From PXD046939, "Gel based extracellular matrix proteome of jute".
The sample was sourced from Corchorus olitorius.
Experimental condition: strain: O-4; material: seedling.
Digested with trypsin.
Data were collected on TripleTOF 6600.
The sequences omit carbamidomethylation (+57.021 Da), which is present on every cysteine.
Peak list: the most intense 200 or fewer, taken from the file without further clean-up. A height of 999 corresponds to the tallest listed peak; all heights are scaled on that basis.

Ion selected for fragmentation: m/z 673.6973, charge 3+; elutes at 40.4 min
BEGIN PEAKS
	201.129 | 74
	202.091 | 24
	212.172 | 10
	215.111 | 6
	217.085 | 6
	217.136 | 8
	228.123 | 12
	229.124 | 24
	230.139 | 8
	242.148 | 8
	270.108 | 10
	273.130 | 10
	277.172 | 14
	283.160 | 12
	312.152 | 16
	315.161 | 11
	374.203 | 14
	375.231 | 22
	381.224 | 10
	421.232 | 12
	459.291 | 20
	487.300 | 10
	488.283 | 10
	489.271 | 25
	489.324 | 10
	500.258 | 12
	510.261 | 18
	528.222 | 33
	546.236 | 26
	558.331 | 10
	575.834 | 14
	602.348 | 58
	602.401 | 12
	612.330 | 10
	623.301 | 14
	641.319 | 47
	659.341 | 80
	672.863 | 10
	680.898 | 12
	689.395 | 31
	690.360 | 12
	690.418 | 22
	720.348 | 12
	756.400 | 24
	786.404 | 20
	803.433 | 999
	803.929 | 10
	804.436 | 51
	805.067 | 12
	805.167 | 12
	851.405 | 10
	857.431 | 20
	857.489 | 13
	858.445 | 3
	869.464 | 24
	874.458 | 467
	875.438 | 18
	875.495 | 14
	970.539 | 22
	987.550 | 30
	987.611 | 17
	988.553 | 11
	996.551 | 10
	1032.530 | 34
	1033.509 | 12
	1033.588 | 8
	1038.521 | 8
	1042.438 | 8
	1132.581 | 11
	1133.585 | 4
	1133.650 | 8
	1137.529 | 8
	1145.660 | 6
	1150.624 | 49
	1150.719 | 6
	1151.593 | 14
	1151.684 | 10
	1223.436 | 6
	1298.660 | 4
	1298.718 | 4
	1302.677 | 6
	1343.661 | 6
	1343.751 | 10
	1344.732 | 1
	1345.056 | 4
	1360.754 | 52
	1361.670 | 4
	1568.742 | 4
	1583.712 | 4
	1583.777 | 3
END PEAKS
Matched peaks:
y3 375.23
y4 489.27
y5 602.35
y6 689.40
y7 803.43
y8 874.46
y9 987.55
y10 1150.62
y10^2 575.83
y12 1360.75
y12^2 680.90
b2 229.12
b5 546.24
b6 659.34
b7 756.40
b8 869.46
b9 1032.53
y7-NH3 786.40
y8-NH3 857.43
y9-NH3 970.54
y10-H2O 1132.58
y12-NH3 1343.75
b3-H2O 312.15
b5-H2O 528.22
b6-H2O 641.32
a2 201.13
SE internal 217.09
NSL internal 315.16
PIY internal 374.20
LPIY internal 487.30
PIYLA internal 558.33
y7 13C 804.44
y8-NH3 13C 858.45
y9 13C 988.55
y10-H2O 13C 1133.59
Best candidate: EVTSELPIYLANSLNSLR
Certainty: 99%
PTMs: none
Calculated mass: 2018.0684 Da
Error: +0.8 ppm
Bond coverage: 12 of 17
Species: Corchorus olitorius
Observed mass: 2018.070 Da